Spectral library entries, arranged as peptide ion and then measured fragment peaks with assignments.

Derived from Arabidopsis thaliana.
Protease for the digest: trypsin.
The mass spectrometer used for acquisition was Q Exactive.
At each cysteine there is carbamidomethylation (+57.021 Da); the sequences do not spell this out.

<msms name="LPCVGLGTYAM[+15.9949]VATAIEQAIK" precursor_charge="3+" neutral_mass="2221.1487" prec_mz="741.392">
<mass>120.082 129.103 130.087 136.076 147.114 167.056 169.134 175.120 183.150 187.146 197.130 215.140 219.080 219.117 235.109 239.096 242.151 254.151 263.103 299.063 300.062 314.137 318.147 331.235 344.977 345.215 355.071 359.030 360.029 415.040 459.297 472.240 481.245 498.184 516.765 523.262 527.265 581.280 588.339 590.280 614.316 626.405 640.354 667.332 685.356 701.424 772.463 773.455 780.411 798.422 845.458 873.510 893.511 926.520 943.470 944.548 946.537 961.486 963.512 1014.520 1032.525 1043.619 1044.605 1179.561</mass>
<h>82 24 17 99 36 25 12 19 15 22 12 14 13 15 34 13 18 12 14 87 17 19 12 14 13 14 15 52 12 20 21 23 14 13 33 16 14 13 31 18 14 38 18 14 14 46 47 12 40 34 19 100 19 16 15 88 12 34 14 18 51 32 13 40</h>
<label>"" "y1-H2O" "y1-NH3" "Y immonium" "y1" "" "" "" "a2" "" "" "" "int(AM[+15.9949])" "" "int(YA)" "" "" "" "" "" "" "" "" "y3" "" "" "" "" "" "" "y4" "" "" "" "" "" "b5" "" "y5" "" "" "" "b6" "" "" "y6" "y7" "" "b8-H2O" "b8" "" "y8" "" "" "b9-H2O" "y9" "" "b9" "" "b10-H2O" "b10" "y10" "" "b11"</label>
</msms>
Estimated confidence: firm

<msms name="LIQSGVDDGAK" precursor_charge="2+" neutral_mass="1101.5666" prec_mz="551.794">
<mass>120.082 129.103 130.087 131.118 136.076 138.056 147.114 157.098 157.134 171.077 175.120 185.093 185.129 188.104 198.088 199.073 199.182 216.099 218.151 227.177 240.136 242.151 258.146 274.189 275.173 294.183 327.168 354.181 355.163 355.236 372.189 390.200 420.698 429.704 469.207 470.196 487.215 488.250 505.228 579.340 584.234 585.230 602.245 604.299 624.227 642.237 661.319 711.347 712.300 713.287 730.330 733.356 748.352 775.346 778.428 840.388 841.377 858.401 859.386 876.410 892.418 919.414 989.492 990.469</mass>
<h>3 20 7 2 2 3 13 3 3 4 6 3 2 3 4 4 100 5 4 19 4 7 3 4 38 4 15 2 5 4 2 29 3 33 7 4 5 2 37 6 9 3 4 7 2 4 30 5 4 3 7 3 62 4 5 3 7 18 57 25 4 6 5 5</h>
<label>"" "y1-H2O" "y1-NH3" "" "" "" "y1" "int(GV)" "" "" "" "" "" "int(QS-CO)" "int(QS-H2O)" "" "a2" "int(QS)" "y2" "b2" "" "int(IQ)" "y3-NH3" "" "y3" "" "" "" "" "b3" "y4-H2O" "y4" "" "y9-H2O 2+" "" "" "y5-H2O" "" "y5" "" "" "" "" "y6" "" "" "y7" "" "" "" "" "" "y8" "" "" "" "" "y9-H2O" "y9-NH3" "y9" "" "" "y10" ""</label>
</msms>
Estimated confidence: firm

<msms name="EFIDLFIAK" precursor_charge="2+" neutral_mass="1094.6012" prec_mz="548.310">
<mass>120.082 129.067 129.103 130.066 130.087 136.076 147.077 147.114 159.092 173.130 175.072 175.119 183.113 183.150 186.093 201.125 209.094 211.145 218.151 225.099 226.120 229.119 231.114 233.166 244.130 249.125 251.152 259.109 261.158 277.118 322.115 331.235 338.185 340.126 342.205 372.192 375.205 376.188 391.236 425.218 447.234 448.243 453.209 478.303 487.221 489.274 538.298 560.320 566.298 576.838 591.389 620.351 674.402 677.866 706.419 789.427 794.404 819.500 881.441 901.513 902.524 907.494 908.491 1015.600</mass>
<h>100 32 80 18 28 28 67 60 62 28 40 12 15 12 12 52 7 7 51 20 17 58 57 26 12 75 12 14 75 15 13 33 11 25 31 7 18 56 18 7 33 22 22 32 23 22 11 22 25 13 38 12 7 17 83 7 21 32 7 16 21 17 18 16</h>
<label>"F immonium" "" "y1-H2O" "" "y1-NH3" "" "" "y1" "" "" "" "" "" "" "" "y2-NH3" "" "" "y2" "" "" "" "" "" "" "a2" "" "b2-H2O" "" "b2" "" "y3" "" "" "int(IDL)" "b3-H2O" "" "int(FID)" "" "" "" "" "" "y4" "b4-H2O" "int(FIDL)" "" "" "" "" "y5" "" "" "" "y6" "" "" "y7" "" "" "" "" "" ""</label>
</msms>
Estimated confidence: firm

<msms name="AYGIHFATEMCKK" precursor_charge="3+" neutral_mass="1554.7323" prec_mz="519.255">
<mass>120.082 129.103 130.087 133.044 136.077 143.119 147.114 149.045 157.098 157.135 159.093 167.056 171.114 171.150 173.129 175.120 181.098 183.114 185.093 185.166 200.140 201.125 207.114 230.115 233.128 235.109 239.096 248.163 257.141 275.209 281.051 285.135 289.133 290.164 292.130 299.063 308.173 330.108 335.194 344.978 359.029 415.038 435.233 455.245 566.282 576.274 594.791 595.348 661.328 676.324 679.351 684.828 685.331 695.324 742.862 743.362 796.374 807.448 811.417 812.410 867.411 926.478 1014.481 1016.475</mass>
<h>29 57 21 5 100 11 25 6 16 4 8 10 8 5 8 13 5 5 6 5 8 5 55 5 6 7 4 7 5 6 4 9 8 12 7 48 21 5 6 9 7 10 7 5 10 25 6 4 17 4 5 5 6 4 6 7 11 6 15 6 20 6 22 5</h>
<label>"F immonium" "y1-H2O" "y1-NH3" "C(cam) immonium" "Y immonium" "int(GI-CO)" "y1" "" "" "" "" "" "int(GI)" "" "" "" "" "" "" "" "" "" "a2" "" "" "b2" "" "" "int(HF-CO)" "y2" "" "int(HF)" "int(CK)" "" "b3" "" "int(GIH)" "" "" "" "" "" "" "int(GIHF)" "y4" "y9 2+" "" "" "y11 2+" "" "" "" "" "y5" "y12 2+" "y12 2+ 13C" "y6" "" "" "" "y7" "" "y8" ""</label>
</msms>
Estimated confidence: firm